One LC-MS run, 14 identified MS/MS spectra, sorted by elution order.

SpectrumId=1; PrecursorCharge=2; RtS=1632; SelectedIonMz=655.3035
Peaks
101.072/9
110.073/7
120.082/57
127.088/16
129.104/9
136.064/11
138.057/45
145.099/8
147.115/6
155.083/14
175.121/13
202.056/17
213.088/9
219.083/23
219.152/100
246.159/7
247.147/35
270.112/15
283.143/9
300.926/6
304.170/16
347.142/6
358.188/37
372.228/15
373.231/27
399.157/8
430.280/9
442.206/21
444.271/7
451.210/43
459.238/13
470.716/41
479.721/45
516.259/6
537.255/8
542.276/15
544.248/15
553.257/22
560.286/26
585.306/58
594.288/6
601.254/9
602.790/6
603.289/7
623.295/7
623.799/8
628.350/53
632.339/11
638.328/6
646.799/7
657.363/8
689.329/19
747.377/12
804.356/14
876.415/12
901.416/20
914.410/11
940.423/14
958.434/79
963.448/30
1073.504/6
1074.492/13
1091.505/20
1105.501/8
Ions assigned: y1 = 175.121, y2 = 246.159, y4 = 430.280, y6 = 632.339, y7 = 747.377, y8 = 876.415, y9 = 963.448, y10 = 1091.505, b2 = 219.083, b3 = 347.142, y10-H2O = 1073.504, y10-NH3 = 1074.492, y10-H2O²⁺ = 537.255, b2-CH4SO = 155.083, b3-CH4SO = 283.143, parent-CH4SO²⁺ = 623.295, immonium Q = 101.072, parent-CH4SO²⁺ isotope = 623.799
Putative IDs:
* AM[+15.9949]QSEDSDALAR (strong)
Molecular formula: C50H84N16O23S
Bond coverage: 8 of 11

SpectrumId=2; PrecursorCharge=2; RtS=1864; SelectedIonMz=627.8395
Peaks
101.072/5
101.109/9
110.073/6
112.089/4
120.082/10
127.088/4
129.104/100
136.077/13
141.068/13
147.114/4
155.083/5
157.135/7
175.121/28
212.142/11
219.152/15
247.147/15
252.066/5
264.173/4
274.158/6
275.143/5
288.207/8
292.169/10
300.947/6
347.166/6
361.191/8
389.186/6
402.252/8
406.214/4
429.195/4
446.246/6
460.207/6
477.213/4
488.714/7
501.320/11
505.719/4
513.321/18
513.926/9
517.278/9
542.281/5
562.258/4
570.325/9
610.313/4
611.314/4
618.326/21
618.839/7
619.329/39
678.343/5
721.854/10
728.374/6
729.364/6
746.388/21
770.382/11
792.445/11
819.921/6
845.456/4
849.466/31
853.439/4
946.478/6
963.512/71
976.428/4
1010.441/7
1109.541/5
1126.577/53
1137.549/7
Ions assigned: y1 = 175.121, y3 = 402.252, y4 = 501.320, y6 = 792.445, y7 = 849.466, y8 = 963.512, y9 = 1126.577, b2 = 292.169, b3 = 406.214, y8-NH3 = 946.478, y9-NH3 = 1109.541, b2-H2O = 274.158, b2-NH3 = 275.143, b3-NH3 = 389.186, a1 = 101.109, a2 = 264.173, parent-H2O²⁺ = 618.839, parent-NH3²⁺ = 619.329, immonium Q = 101.072, immonium R-NH3 = 112.089, immonium Y = 136.077
Putative IDs:
* KYNGYQVQVR (very strong)
Molecular formula: C56H87N17O16
Bond coverage: 7 of 9
Source protein: dextransucrase (KIJ07_01180, A0ABS7V231)
Organism: Leuconostoc gelidum

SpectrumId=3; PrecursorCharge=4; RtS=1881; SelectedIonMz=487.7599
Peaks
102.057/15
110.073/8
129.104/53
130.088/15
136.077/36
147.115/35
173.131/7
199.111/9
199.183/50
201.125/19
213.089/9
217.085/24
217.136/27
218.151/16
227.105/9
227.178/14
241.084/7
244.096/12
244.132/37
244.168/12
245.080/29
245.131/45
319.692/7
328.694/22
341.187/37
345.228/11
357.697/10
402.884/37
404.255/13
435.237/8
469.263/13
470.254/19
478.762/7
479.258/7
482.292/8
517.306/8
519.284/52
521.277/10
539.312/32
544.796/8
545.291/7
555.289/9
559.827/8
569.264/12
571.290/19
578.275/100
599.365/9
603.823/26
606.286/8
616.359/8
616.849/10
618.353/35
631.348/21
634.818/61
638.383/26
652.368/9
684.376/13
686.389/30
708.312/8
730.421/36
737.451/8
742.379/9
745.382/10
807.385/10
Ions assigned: y3 = 345.228, y4 = 482.292, y5 = 539.312, y6 = 638.383, y6²⁺ = 319.692, y7 = 737.451, y11²⁺ = 603.823, y11³⁺ = 402.884, b2 = 244.132, b7 = 742.379, b11²⁺ = 606.286, b2-NH3 = 227.105, immonium E = 102.057, immonium H = 110.073
Putative IDs:
* DKKPDSAPENEVVGHGLR (strong)
Molecular formula: C82H134N26O29
Bond coverage: 7 of 17
Source protein: Uncharacterized protein (C122C_0369, A0ABM9V1W5)
Organism: Leuconostoc gasicomitatum

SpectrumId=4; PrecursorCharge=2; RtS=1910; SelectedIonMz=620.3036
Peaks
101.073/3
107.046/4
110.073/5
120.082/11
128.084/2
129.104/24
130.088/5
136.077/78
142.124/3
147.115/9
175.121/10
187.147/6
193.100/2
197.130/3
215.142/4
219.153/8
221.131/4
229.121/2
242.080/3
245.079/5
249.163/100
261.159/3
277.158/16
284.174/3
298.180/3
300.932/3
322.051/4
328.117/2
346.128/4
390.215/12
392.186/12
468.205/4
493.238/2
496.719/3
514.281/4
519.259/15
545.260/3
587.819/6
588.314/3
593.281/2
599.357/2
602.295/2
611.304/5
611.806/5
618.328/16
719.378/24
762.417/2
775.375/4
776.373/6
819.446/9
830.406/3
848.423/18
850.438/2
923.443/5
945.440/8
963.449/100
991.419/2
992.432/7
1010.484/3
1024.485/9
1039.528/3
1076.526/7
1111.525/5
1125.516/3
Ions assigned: y1 = 175.121, y3 = 390.215, y4 = 519.259, y5 = 618.328, y6 = 719.378, y7 = 848.423, y8 = 963.449, y9 = 1076.526, b2 = 277.158, b3 = 392.186, y7-H2O = 830.406, y8-H2O = 945.440, a2 = 249.163, parent-H2O²⁺ = 611.304, internal-ID = 229.121, internal-DE = 245.079, internal-DET-H2O = 328.117, internal-DET = 346.128, immonium Q = 101.073, immonium Y = 136.077, parent-H2O²⁺ isotope = 611.806
Putative IDs:
* YIDETVESQR (very strong)
Molecular formula: C52H82N14O21
Bond coverage: 8 of 9

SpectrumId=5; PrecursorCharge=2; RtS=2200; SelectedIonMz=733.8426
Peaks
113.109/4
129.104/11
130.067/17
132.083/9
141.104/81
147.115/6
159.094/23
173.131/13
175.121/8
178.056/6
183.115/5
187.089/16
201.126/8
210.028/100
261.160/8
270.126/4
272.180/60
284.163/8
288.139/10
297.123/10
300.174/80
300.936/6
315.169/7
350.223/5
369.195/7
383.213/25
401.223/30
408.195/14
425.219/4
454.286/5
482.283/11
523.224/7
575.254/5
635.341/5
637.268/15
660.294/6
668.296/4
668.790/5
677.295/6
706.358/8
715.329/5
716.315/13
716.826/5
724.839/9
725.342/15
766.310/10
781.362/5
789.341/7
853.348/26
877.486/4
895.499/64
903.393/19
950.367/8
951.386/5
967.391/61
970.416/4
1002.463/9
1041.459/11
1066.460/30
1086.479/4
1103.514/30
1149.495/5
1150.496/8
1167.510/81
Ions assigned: y1 = 147.115, y2 = 261.160, y3 = 408.195, y4 = 523.224, y5 = 637.268, y6 = 766.310, y7 = 853.348, y8 = 967.391, y9 = 1066.460, y10 = 1167.510, y11²⁺ = 677.295, b2 = 300.174, b3 = 401.223, y1-H2O = 129.104, y8-CH4SO = 903.393, y8-NH3 = 950.367, y9-CH4SO = 1002.463, y10-CH4SO = 1103.514, y10-H2O = 1149.495, y10-H2O²⁺ = 575.254, y11-H2O²⁺ = 668.296, y11-NH3²⁺ = 668.790, b3-H2O = 383.213, b4-H2O = 482.283, a2 = 272.180, parent-H2O²⁺ = 724.839, internal-TV-CO = 173.131, internal-TV-H2O = 183.115, internal-TV = 201.126, internal-WT-H2O = 270.126, internal-WT = 288.139, internal-TVN = 315.169, immonium W = 159.094, parent-H2O²⁺ isotope = 725.342
Putative IDs:
* IWTVNSENDM[+15.9949]NK (very strong)
Molecular formula: C61H95N17O23S
Bond coverage: 11 of 11
Source protein: Glycerophosphoryl diester phosphodiesterase (C122C_0019, A0ABM9V5S4)
Organism: Leuconostoc gasicomitatum

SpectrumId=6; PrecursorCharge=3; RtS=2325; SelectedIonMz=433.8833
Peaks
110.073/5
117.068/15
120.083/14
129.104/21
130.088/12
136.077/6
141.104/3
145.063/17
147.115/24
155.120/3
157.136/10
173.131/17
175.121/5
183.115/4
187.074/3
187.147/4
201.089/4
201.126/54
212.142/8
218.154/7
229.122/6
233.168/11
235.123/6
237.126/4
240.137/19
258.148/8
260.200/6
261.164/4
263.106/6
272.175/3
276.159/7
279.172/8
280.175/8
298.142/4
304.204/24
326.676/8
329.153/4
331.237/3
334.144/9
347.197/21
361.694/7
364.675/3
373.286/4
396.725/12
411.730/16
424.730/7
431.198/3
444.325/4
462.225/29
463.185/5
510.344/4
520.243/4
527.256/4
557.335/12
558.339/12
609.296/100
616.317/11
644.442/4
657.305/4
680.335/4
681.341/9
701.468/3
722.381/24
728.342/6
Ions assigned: y1 = 175.121, y4 = 520.243, y5 = 657.305, y5²⁺ = 329.153, y6 = 728.342, y6²⁺ = 364.675, b2 = 229.122, y9-H2O²⁺ = 527.256, a2 = 201.126, immonium H = 110.073
Putative IDs:
* DLETIAHDTER (strong)
Molecular formula: C53H86N16O22
Bond coverage: 5 of 10
Probably co-isolated: GSIFDAEK, charge 2, m/z 433.72; its peaks: b2 = 145.063, y1 = 147.115, b3 = 258.148, y2 = 276.159, y3 = 347.197, y4 = 462.225, y5 = 609.296, y6 = 722.381

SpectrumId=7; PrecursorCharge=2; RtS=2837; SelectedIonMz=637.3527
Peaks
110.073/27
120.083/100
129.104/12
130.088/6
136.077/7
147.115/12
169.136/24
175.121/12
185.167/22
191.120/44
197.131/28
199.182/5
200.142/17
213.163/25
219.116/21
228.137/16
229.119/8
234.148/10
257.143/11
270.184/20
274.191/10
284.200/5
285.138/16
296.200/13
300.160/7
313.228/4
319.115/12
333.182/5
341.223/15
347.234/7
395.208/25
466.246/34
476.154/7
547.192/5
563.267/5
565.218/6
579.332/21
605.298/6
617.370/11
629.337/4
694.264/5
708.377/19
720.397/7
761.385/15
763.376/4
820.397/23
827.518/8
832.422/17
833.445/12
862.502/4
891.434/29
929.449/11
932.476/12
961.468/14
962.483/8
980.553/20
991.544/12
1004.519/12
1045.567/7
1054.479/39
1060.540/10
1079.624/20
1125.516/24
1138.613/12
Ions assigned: y1 = 147.115, y3 = 333.182, y7 = 763.376, y8 = 820.397, y9 = 891.434, y10 = 1004.519, b3 = 270.184, y1-NH3 = 130.088, a2 = 129.104
Putative IDs:
* VGIIAGAMVEEGK (strong)
Molecular formula: C55H96N14O18S
Bond coverage: 6 of 12
Probably co-isolated: VLVEAGVSEDVR, charge 2, m/z 636.85; its peaks: y1 = 175.121, b2 = 213.163, y2 = 274.191, y5 = 605.298, y7 = 761.385, y8 = 832.422, y9 = 961.468, y10 = 1060.540

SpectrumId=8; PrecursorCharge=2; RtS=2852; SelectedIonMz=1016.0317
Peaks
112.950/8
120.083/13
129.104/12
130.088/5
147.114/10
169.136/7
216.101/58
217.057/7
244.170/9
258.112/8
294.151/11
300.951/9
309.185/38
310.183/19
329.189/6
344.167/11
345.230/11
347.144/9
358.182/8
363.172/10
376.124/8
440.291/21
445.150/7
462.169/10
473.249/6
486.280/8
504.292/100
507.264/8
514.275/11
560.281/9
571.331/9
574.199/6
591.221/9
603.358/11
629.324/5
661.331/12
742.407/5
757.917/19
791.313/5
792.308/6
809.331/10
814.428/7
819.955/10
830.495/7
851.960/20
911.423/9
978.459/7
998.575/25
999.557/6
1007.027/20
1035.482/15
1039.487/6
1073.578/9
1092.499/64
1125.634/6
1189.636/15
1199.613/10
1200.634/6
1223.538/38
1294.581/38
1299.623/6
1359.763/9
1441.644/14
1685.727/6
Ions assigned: y1 = 147.114, y2 = 294.151, y4 = 504.292, y5 = 603.358, y8 = 830.495, y12 = 1189.636, y14 = 1359.763, y17²⁺ = 851.960, b3 = 258.112, y1-H2O = 129.104, y1-NH3 = 130.088, y4-CH4SO = 440.291, y4-H2O = 486.280, y12-CH4SO = 1125.634, y17-CH4SO²⁺ = 819.955, b6-H2O = 507.264, parent-H2O²⁺ = 1007.027, internal-PVM[+15.9949] = 344.167, internal-PIM[+15.9949] = 358.182, internal-PVM[+15.9949]GI = 514.275
Putative IDs:
* EAGAPVM[+15.9949]GISNSAGGIVPIM[+15.9949]K (strong)
Molecular formula: C86H147N23O29S2
Bond coverage: 9 of 20
Source protein: Ribonucleoside-diphosphate reductase (nrdE, A0A9Q3XV17)
Organism: Leuconostoc gasicomitatum
Probably co-isolated: TNMDEFAMGGSTETSYYK, charge 2, m/z 1016.43; its peaks: b2 = 216.101, b3 = 347.144, b4 = 462.169, y4 = 560.281, y5 = 661.331, y8 = 978.459, y9 = 1035.482, y10 = 1092.499, y11 = 1223.538, y12 = 1294.581, y13 = 1441.644, y15 = 1685.727

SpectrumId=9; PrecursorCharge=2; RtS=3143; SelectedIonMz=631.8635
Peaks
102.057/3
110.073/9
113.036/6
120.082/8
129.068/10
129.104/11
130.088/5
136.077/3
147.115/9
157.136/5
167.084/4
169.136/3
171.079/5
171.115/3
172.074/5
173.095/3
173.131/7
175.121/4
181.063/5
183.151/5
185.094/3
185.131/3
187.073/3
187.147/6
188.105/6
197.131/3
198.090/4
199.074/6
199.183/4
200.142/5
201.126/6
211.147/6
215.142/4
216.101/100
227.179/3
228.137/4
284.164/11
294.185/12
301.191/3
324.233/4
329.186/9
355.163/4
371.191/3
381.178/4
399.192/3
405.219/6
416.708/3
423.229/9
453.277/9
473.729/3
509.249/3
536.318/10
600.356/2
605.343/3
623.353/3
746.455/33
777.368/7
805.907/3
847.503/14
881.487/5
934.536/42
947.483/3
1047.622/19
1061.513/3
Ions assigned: y1 = 147.115, y2 = 294.185, y3 = 423.229, y4 = 536.318, y6 = 746.455, y7 = 847.503, y8 = 934.536, y9 = 1047.622, b2 = 216.101, b3 = 329.186, y1-H2O = 129.104, y1-NH3 = 130.088, y3-H2O = 405.219, b2-H2O = 198.090, b2-NH3 = 199.074, b4-NH3 = 399.192, a2 = 188.105, a3 = 301.191, parent-NH3²⁺ = 623.353, internal-IS-CO = 173.131, internal-PI-CO = 183.151, internal-II-CO = 199.183, internal-NI-CO = 200.142, internal-IS = 201.126, internal-PI = 211.147, internal-II = 227.179, internal-NI = 228.137, internal-PII = 324.233, internal-PIIE = 453.277, immonium E = 102.057, immonium F = 120.082
Putative IDs:
* TNISTPIIEFK (very strong)
Molecular formula: C58H95N13O18
Bond coverage: 8 of 10

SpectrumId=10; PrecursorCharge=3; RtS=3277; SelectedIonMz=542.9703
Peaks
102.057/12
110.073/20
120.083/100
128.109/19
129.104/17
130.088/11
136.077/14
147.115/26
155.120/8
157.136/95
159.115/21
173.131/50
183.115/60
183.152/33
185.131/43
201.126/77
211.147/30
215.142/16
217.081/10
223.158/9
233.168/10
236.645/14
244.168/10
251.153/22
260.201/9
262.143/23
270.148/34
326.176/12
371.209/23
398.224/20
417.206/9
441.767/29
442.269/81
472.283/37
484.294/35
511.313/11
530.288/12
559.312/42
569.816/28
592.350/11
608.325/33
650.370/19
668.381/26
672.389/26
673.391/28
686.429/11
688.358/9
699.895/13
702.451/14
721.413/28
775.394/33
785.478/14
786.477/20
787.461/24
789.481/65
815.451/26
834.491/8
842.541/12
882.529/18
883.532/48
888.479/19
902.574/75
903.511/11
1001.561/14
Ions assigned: y1 = 147.115, y2 = 262.143, y4 = 472.283, y4²⁺ = 236.645, y5 = 559.312, y6 = 688.358, y7 = 775.394, y8 = 888.479, y9 = 1001.561, y10²⁺ = 569.816, y12²⁺ = 699.895, y1-H2O = 129.104, y1-NH3 = 130.088, b5-H2O = 608.325, b6-H2O = 721.413, b7-H2O = 834.491, a1 = 102.057, a2 = 201.126, internal-PID = 326.176, internal-FIH = 398.224, internal-LSES = 417.206, internal-FIHL = 511.313, immonium H = 110.073, immonium F = 120.083
Putative IDs:
* EVFIHLLSESPIDK (very strong)
Molecular formula: C75H119N17O23
Bond coverage: 10 of 13
Source protein: Transcriptional regulator, TetR family (C122C_0691, A0ABP2B572)
Organism: Leuconostoc gasicomitatum

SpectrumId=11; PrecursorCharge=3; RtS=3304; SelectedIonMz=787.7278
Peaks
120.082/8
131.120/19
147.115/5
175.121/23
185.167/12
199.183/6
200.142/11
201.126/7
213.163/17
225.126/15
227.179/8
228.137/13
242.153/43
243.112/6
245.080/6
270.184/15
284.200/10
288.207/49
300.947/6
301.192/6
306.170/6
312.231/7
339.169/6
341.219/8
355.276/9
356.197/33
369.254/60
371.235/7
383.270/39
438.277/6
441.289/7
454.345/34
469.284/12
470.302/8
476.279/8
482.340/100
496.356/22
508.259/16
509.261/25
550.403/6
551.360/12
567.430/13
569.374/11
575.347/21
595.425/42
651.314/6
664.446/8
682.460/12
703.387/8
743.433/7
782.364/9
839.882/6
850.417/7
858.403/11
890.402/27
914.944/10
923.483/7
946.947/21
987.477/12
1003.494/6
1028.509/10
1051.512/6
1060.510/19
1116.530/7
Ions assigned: y1 = 175.121, y2 = 288.207, y6 = 703.387, y7 = 850.417, y8 = 987.477, y10²⁺ = 651.314, y12²⁺ = 782.364, y13²⁺ = 839.882, y14²⁺ = 890.402, y15²⁺ = 946.947, y16²⁺ = 1003.494, y17²⁺ = 1060.510, b2 = 242.153, b3 = 356.197, b4 = 469.284, y8-CH4SO = 923.483, y14-CH4SO²⁺ = 858.403, y15-CH4SO²⁺ = 914.944, y17-CH4SO²⁺ = 1028.509, y17-H2O²⁺ = 1051.512, b2-NH3 = 225.126, b3-NH3 = 339.169, a4 = 441.289, immonium F = 120.082
Putative IDs:
* IQNLITDFDWQHM[+15.9949]TQADLR (very strong)
Molecular formula: C103H157N29O33S
Bond coverage: 12 of 18
Source protein: Adenine-specific methyltransferase (C122C_0839, A0A9Q3SZE5)
Organism: Leuconostoc gasicomitatum

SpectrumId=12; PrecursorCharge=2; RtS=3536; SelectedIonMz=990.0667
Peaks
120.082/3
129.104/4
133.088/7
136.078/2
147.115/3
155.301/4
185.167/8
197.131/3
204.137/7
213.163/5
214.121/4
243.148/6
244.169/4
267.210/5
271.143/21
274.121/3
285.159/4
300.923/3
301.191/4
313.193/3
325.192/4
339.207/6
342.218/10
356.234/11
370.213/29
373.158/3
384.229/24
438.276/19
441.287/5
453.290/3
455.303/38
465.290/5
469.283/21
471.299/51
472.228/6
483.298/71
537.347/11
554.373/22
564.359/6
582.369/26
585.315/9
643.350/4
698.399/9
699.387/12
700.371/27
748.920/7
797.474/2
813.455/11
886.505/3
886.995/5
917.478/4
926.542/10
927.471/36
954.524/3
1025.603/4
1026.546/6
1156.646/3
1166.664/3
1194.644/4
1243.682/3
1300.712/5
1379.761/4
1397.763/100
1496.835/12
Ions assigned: y1 = 147.115, y2 = 204.137, y5 = 471.299, y7 = 643.350, y8 = 700.371, y9 = 813.455, y10 = 926.542, y11 = 1025.603, y12 = 1156.646, y13 = 1243.682, y14 = 1300.712, y15 = 1397.763, y15²⁺ = 699.387, y16 = 1496.835, y16²⁺ = 748.920, b2 = 213.163, b5 = 384.229, b6 = 483.298, b7 = 582.369, b11 = 954.524, y1-H2O = 129.104, y4-H2O = 356.234, y15-H2O = 1379.761, b6-H2O = 465.290, b7-H2O = 564.359, a2 = 185.167, a6 = 455.303, a7 = 554.373, internal-VP = 197.131, internal-GGV = 214.121, internal-GGGV = 271.143, internal-LGGG = 285.159, internal-GGVV = 313.193, internal-PGIG = 325.192, internal-PGSM = 373.158, internal-PGSMV = 472.228, internal-PGSMVL = 585.315
Putative IDs:
* VLGGGVVPGSMVLIGGDPGIGK (very strong)
Molecular formula: C88H151N23O26S
Bond coverage: 15 of 21

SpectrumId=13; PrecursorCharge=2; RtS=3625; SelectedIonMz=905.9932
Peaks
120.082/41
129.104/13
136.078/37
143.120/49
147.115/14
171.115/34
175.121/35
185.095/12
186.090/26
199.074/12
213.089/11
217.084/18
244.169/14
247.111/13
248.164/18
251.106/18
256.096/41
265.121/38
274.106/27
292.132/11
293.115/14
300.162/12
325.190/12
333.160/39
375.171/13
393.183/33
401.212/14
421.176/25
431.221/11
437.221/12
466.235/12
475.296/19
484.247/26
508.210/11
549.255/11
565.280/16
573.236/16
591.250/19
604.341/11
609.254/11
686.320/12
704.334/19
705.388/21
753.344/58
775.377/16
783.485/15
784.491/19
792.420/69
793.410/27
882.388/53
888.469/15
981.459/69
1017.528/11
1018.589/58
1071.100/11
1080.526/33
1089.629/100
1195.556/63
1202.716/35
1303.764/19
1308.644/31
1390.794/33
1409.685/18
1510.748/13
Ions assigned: y1 = 147.115, y2 = 248.164, y4 = 475.296, y5 = 604.341, y6 = 705.388, y7 = 792.420, y9 = 1018.589, y10 = 1089.629, y11 = 1202.716, y12 = 1303.764, y13 = 1390.794, b2 = 217.084, b3 = 274.106, b4 = 421.176, b5 = 508.210, b6 = 609.254, y1-H2O = 129.104, y8-NH3 = 888.469, b2-H2O = 199.074, b3-H2O = 256.096, b6-H2O = 591.250, b7-H2O = 704.334, b8-H2O = 775.377, a4 = 393.183, internal-GFS = 292.132, internal-LSTE = 431.221, immonium F = 120.082
Putative IDs:
* DTGFSTIAILSTENLTK (strong)
Molecular formula: C79H131N19O29
Bond coverage: 13 of 16
Probably co-isolated: GIETTLDVVEGMQFDR, charge 2, m/z 905.45; its peaks: b2 = 171.115, y1 = 175.121, b3 = 300.162, y3 = 437.221, y4 = 565.280, y6 = 753.344, y7 = 882.388, y8 = 981.459, y9 = 1080.526, y10 = 1195.556, y11 = 1308.644, y12 = 1409.685, y13 = 1510.748

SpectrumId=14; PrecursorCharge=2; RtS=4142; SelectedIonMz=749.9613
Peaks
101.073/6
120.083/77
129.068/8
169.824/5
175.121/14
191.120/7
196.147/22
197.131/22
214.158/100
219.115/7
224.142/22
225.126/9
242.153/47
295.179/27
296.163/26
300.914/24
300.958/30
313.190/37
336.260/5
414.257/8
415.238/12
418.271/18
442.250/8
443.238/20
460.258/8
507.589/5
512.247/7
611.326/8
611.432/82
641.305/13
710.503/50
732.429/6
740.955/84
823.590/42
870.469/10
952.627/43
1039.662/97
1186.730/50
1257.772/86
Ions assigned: y1 = 175.121, y5 = 611.432, y6 = 710.503, y7 = 823.590, y8 = 952.627, y9 = 1039.662, y10 = 1186.730, y11 = 1257.772, b2 = 242.153, b3 = 313.190, b4 = 460.258, b2-H2O = 224.142, b2-NH3 = 225.126, b3-H2O = 295.179, b3-NH3 = 296.163, b4-H2O = 442.250, b4-NH3 = 443.238, b8-H2O = 870.469, a1 = 101.073, a2 = 214.158, parent-H2O²⁺ = 740.955, internal-AF-CO = 191.120, internal-VP = 197.131, internal-AF = 219.115, immonium F = 120.083
Putative IDs:
* QIAFSEIVPLLLR (very strong)
Molecular formula: C71H119N17O18
Bond coverage: 8 of 12

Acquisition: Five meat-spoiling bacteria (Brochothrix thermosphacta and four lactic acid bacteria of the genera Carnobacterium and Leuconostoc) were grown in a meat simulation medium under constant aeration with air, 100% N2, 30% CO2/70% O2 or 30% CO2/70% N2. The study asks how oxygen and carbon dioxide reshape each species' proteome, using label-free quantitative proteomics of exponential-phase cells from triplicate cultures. Sample details: material: bacterial cells; medium: meat simulation medium; time: exponential growth phase. The protease used was trypsin. Acquired on Q Exactive HF-X with HCD.